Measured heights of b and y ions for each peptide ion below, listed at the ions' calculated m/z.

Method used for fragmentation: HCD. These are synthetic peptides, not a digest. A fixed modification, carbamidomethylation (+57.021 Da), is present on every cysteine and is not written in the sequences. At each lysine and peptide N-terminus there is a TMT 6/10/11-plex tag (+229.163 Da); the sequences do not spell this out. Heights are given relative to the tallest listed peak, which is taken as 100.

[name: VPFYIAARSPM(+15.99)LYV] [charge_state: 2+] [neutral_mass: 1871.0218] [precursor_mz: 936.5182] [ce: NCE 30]
Ion m/z	RelativeIntensity	Ion
281.150	2	y2+
329.239	100	b1+
426.291	1	b2+
573.360	3	b3+
574.345	4	b8++
617.861	2	b9++
638.322	1	y5+
736.423	4	b4+
739.905	2	b11++
772.403	1	y13++
796.447	3	b12++
849.507	4	b5+
877.979	5	b13++
881.455	1	y7+
920.544	2	b6+
952.492	1	y8+
991.581	2	b7+
1023.529	3	y9+
1136.613	2	y10+
1299.677	1	y11+
1543.798	23	y13+

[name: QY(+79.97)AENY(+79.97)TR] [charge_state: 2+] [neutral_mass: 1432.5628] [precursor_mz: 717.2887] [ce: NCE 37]
Ion m/z	RelativeIntensity	Ion
175.119	100	y1+
276.167	23	y2+
358.229	61	b1+
519.196	19	y3+
601.258	31	b2+
633.239	38	y4+
672.296	31	b3+
801.338	35	b4+
833.319	16	y6+
915.381	34	b5+
1076.349	22	y7+
1259.458	22	b7+

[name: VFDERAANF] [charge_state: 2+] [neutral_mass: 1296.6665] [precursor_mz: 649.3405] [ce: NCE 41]
Ion m/z	RelativeIntensity	Ion
166.086	9	y1+
280.129	6	y2+
329.239	37	b1+
351.166	1	y3+
438.742	14	b5++
474.261	1	b6++
476.307	23	b2+
509.780	4	b7++
566.801	2	b8++
578.305	17	y5+
591.334	100	b3+
707.347	78	y6+
720.377	24	b4+
822.374	9	y7+
969.442	10	y8+

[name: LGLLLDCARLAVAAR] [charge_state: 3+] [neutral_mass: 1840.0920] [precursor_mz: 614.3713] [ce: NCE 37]
Ion m/z	RelativeIntensity	Ion
175.119	37	y1+
246.156	3	y2+
317.193	6	y3+
343.254	11	b1+
378.746	1	y7++
400.276	7	b2+
414.264	4	y8++
416.262	7	y4+
487.299	15	y5+
494.279	100	y9++
513.360	25	b3+
551.793	4	y10++
600.383	21	y6+
621.366	9	b9++
626.444	34	b4+
664.877	8	y12++
677.908	4	b10++
713.426	19	b11++
721.419	4	y13++
739.528	7	b5+
749.930	34	y14++
762.960	26	b12++
798.479	33	b13++
833.997	24	b14++
854.555	43	b6+
987.552	2	y9+
1014.586	3	b7+

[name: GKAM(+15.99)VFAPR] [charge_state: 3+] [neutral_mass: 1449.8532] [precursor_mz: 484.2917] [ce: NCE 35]
Ion m/z	RelativeIntensity	Ion
175.119	100	y1+
272.172	28	y2+
287.192	12	b1+
322.728	20	b2++
343.209	14	y3+
358.247	28	b3++
431.765	42	b4++
481.299	52	b5++
490.277	27	y4+
554.833	48	b6++
589.346	33	y5+
590.352	64	b7++
961.591	6	b5+

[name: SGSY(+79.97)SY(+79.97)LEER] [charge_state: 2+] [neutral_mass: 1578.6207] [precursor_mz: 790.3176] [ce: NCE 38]
Ion m/z	RelativeIntensity	Ion
175.119	98	y1+
304.162	100	y2+
317.202	37	b1+
374.224	19	b2+
433.204	19	y3+
461.256	15	b3+
546.288	12	y4+
704.285	21	b4+
789.318	5	y5+
791.317	15	b5+
876.350	8	y6+
1034.347	17	b6+
1147.431	11	b7+
1206.412	4	y8+
1263.433	8	y9+
1276.474	13	b8+
1405.516	12	b9+